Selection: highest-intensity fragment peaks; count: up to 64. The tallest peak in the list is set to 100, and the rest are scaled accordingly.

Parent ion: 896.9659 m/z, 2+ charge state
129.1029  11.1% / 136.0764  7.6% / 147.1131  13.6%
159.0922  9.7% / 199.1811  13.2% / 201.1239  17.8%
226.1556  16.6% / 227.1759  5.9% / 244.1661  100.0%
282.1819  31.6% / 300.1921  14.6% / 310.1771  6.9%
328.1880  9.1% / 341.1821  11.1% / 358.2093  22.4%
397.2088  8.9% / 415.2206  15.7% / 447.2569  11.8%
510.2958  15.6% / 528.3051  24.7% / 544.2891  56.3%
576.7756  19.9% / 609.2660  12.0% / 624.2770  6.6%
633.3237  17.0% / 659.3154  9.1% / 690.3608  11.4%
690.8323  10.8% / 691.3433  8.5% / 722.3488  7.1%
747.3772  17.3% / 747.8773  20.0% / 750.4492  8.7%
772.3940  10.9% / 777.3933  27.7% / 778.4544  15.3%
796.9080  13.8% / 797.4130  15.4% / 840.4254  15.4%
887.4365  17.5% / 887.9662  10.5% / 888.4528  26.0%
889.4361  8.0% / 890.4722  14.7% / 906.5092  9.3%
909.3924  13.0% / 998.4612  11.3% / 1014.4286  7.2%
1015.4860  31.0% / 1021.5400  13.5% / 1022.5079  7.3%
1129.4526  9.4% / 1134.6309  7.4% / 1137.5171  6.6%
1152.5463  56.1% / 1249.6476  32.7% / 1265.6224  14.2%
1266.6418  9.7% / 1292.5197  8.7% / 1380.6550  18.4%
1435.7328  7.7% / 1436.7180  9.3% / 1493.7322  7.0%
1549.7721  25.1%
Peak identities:
* 147.1131 = y1 +K
* 244.1661 = y2 +P
* 358.2093 = y3 +N
* 544.2891 = y4 +W
* 659.3154 = y5 +D
* 772.3940 = y6 +L
* 887.4365 = y7 +D
* 1015.4860 = y8 +Q
* 1152.5463 = y9 +H
* 576.7756 = y9++
* 1265.6224 = y10 +I
* 633.3237 = y10++
* 1380.6550 = y11 +D
* 690.8323 = y11++
* 1493.7322 = y12 +L
* 747.3772 = y12++
* 796.9080 = y13++ +V
* 840.4254 = y14++ +S
* 201.1239 = b2 +IS
* 300.1921 = b3 +V
* 528.3051 = b5 +LD
* 778.4544 = b7 +IH
* 906.5092 = b8 +Q
* 1021.5400 = b9 +D
* 1134.6309 = b10 +L
* 1249.6476 = b11 +D
* 1435.7328 = b12 +W
* 1549.7721 = b13 +N
* 129.1029 = y1-H2O
* 226.1556 = y2-H2O
* 341.1821 = y3-NH3
* 998.4612 = y8-NH3
* 282.1819 = b3-H2O
* 510.2958 = b5-H2O
* 750.4492 = a7
* 887.9662 = parent-H2O++
* 888.4528 = parent-NH3++
* 328.1880 = int VLD
* 415.2206 = int SVLD
* 159.0922 = imm W
* 747.8773 = y12++ iso1
* 797.4130 = y13++ iso1
Best candidate: ISVLDIHQDLDWNPK, 99%
Elemental formula: C81H125N21O25
Precursor mass error: +0.9 ppm
Species: Homo sapiens

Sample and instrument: Material from Homo sapiens was analysed. Fragmentation = HCD.